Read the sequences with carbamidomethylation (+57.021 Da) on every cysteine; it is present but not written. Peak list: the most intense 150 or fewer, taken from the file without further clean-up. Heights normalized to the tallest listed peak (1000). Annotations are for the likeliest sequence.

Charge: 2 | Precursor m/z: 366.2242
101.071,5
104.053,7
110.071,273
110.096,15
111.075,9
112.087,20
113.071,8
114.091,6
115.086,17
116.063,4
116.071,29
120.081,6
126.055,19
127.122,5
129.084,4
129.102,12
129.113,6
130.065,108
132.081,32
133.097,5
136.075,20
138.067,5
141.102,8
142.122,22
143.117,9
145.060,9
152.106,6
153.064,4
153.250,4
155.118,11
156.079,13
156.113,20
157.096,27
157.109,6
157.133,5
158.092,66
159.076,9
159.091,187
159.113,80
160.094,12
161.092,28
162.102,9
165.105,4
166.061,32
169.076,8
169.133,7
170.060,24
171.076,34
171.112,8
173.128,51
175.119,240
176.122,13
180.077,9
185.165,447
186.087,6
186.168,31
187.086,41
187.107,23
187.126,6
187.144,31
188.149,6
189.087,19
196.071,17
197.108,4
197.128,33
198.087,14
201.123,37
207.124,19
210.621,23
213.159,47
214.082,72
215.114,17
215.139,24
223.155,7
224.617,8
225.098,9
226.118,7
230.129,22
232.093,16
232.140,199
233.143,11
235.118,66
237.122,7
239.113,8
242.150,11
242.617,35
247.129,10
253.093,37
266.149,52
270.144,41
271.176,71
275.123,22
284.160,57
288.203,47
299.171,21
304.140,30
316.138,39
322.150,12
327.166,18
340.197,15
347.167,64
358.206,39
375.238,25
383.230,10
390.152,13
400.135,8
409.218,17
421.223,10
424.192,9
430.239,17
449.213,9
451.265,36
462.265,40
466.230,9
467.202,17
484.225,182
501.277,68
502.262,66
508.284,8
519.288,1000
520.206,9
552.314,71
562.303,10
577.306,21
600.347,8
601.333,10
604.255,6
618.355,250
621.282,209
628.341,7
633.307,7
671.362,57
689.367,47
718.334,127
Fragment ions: 175.119 = y(1), 288.203 = y(2), 375.238 = y(3), 462.265 = y(4), 519.288 = y(5), 618.355 = y(6), 213.159 = b(2), 157.109 = y(1)-H2O, 158.092 = y(1)-NH3, 271.176 = y(2)-NH3, 358.206 = y(3)-NH3, 501.277 = y(5)-H2O, 502.262 = y(5)-NH3, 600.347 = y(6)-H2O, 601.333 = y(6)-NH3, 185.165 = a(2), 129.102 = int(VG-CO), 145.060 = int(GS), 157.096 = int(VG), 173.128 = int(SL-CO), 201.123 = int(SL), 214.082 = int(GSS-H2O), 232.093 = int(GSS), 112.087 = imm R-NH3, 129.113 = imm R, 176.122 = y(1) 13C, 186.168 = a(2) 13C
Sequence: LVGSSLR
Conf.: 99%
Calculated monoisotopic mass: 730.4337 Da; Explained intensity: 46%; Cleavages seen: 6 of 6; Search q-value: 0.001; Neutral mass: 730.434 Da

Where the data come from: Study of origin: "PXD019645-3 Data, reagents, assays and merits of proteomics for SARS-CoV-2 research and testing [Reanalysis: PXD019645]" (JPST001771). Cell lysates digested, peptides fractionated into many fractions (possibly stable isotope labelled), analysed by LC-MS/MS on an Orbitrap Fusion Lumos; reanalysed with MaxQuant. Conditions of this sample: material: cells. Proteins were digested with trypsin. The measurements were made on Orbitrap Fusion Lumos.